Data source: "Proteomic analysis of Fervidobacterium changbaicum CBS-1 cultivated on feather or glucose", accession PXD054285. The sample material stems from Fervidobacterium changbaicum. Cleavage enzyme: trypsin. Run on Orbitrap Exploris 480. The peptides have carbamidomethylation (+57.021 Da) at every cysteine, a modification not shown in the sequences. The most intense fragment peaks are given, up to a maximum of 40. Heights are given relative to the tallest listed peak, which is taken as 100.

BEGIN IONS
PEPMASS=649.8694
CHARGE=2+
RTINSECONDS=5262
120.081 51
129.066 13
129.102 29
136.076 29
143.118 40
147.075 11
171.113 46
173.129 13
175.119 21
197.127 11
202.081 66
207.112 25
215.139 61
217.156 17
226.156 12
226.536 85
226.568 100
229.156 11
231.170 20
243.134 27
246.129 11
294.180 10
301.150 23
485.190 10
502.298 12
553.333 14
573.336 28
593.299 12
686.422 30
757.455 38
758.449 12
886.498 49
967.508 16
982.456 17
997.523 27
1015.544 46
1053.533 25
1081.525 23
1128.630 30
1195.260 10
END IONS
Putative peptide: AVLEEALAEVVR [very high, 99%]
Modified residues: none
Theoretical neutral mass: 1297.7242 Da
Precursor error: +0.1 ppm
Share of listed intensity explained: 33%
Backbone bonds with an ion: 8 of 11
Protein match: YicC family protein (CBS1_07355, A0ABX5QST6)
Residues: 133-144
Organism: Fervidobacterium changbaicum
Residues the ladder does not order: A1-V2, E9-V11
Assigned peaks: 175.119 is y1 | 502.298 is y4 | 573.336 is y5 | 686.422 is y6 | 757.455 is y7 | 886.498 is y8 | 1015.544 is y9 | 1128.630 is y10 | 171.113 is b2 | 997.523 is y9-H2O | 143.118 is a2